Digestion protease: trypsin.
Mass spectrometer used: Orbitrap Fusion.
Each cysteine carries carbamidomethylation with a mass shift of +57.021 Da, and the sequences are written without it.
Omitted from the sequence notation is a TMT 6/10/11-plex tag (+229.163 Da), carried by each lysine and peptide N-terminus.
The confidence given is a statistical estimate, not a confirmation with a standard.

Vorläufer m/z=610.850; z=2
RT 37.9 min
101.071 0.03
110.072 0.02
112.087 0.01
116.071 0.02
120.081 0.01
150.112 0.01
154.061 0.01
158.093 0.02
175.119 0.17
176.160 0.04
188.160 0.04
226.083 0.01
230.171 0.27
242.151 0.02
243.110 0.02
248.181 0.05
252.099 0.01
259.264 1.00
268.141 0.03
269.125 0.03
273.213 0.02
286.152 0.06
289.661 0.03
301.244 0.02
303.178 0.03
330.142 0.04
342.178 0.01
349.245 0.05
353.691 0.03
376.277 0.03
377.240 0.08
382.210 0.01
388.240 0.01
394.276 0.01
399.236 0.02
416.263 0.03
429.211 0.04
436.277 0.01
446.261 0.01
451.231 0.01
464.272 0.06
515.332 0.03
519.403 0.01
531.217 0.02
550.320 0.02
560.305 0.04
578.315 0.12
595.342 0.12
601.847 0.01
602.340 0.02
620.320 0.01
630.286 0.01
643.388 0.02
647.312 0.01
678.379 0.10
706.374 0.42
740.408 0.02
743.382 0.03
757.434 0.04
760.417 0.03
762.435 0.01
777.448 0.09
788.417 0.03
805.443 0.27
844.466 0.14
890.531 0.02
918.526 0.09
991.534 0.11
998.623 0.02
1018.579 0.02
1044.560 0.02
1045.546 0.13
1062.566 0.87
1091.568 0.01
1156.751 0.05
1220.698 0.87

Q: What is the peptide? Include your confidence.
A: FSNQVIQR
Confidence: near certain
Competing matches: nothing close

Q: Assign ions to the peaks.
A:
* 101.071 = Imm-Q
* 112.087 = Imm-R-NH3
* 120.081 = Imm-F
* 158.093 = y1-NH3
* 175.119 = y1
* 230.171 = tag ion
* 286.152 = y2-NH3
* 303.178 = y2
* 330.142 = internal SNQ
* 342.178 = internal NQV
* 349.245 = a1
* 377.240 = b1
* 399.236 = y3-NH3
* 416.263 = y3
* 429.211 = internal SNQV
* 436.277 = a2
* 446.261 = b2-H2O
* 464.272 = b2
* 515.332 = y4
* 550.320 = a3
* 560.305 = b3-H2O
* 578.315 = b3
* 601.847 = precursor-H2O++
* 602.340 = precursor-NH3++
* 643.388 = y5
* 678.379 = a4
* 706.374 = b4
* 740.408 = y6-NH3
* 757.434 = y6
* 777.448 = a5
* 788.417 = b5-NH3
* 805.443 = b5
* 844.466 = y7
* 890.531 = a6
* 918.526 = b6
* 1220.698 = precursor

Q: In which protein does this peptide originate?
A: Spore cortex-lytic enzyme (sleB, P50739), residues 30 to 37.